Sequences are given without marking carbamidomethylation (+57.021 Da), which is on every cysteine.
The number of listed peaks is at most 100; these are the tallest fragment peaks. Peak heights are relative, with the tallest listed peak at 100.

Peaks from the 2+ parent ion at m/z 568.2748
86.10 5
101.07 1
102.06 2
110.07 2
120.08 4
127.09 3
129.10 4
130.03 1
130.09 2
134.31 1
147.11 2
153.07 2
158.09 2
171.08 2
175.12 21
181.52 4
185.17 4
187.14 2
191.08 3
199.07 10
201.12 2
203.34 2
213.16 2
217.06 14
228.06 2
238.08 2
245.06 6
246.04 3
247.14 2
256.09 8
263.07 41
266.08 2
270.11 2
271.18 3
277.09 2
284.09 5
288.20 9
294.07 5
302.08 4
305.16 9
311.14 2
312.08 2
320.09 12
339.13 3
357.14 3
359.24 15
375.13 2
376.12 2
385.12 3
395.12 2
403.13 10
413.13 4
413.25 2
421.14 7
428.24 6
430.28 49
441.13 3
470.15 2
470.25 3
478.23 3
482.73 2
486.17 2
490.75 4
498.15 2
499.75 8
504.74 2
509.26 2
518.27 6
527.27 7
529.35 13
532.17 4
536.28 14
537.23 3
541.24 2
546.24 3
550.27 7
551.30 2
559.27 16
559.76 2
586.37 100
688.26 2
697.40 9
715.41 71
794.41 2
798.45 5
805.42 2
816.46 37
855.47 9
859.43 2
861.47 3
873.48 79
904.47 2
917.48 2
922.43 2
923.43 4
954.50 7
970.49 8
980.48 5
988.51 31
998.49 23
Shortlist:
1. M[Oxidation]DGTEGVAAIR 99%
Molecular formula: C45H78N14O18S
Monoisotopic mass: 1134.5339 Da
Precursor error: +1.0 ppm
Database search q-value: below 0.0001
Taxon: Toxoplasma gondii
Measured neutral mass: 1134.535 Da
Matched peaks: 586.37 [y6]; 873.48 [y9]; 715.41 [y7]; 430.28 [y4]; 263.07 [b2]; 816.46 [y8]; 988.51 [y10]; 175.12 [y1]; 559.27 [precursor-H2O^2]; 359.24 [y3]; 536.28 [precursor-CH4SO^2]; 529.35 [y5]; 320.09 [b3]; 403.13 [b4-H2O]; 199.07 [b2-CH4SO]; 288.20 [y2]; 855.47 [y9-H2O]; 697.40 [y7-H2O]; 256.09 [b3-CH4SO]; 970.49 [y10-H2O]; 421.14 [b4]; 245.06 [b2-H2O]; 428.24 [y9-H2O^2]; 86.10 [Imm-L/I]; 798.45 [y8-H2O]; 302.08 [b3-H2O]; 532.17 [b5-H2O]; 271.18 [y2-NH3]; 688.26 [b7-H2O]; 413.25 [y4-NH3]; 559.76 [precursor-NH3^2]; 102.06 [Imm-E]; 158.09 [y1-NH3]

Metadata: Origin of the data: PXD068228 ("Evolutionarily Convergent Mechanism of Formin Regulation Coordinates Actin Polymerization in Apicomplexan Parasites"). Source species: Toxoplasma gondii ME49. The protease used was trypsin. Mass spectrometer: Orbitrap Eclipse.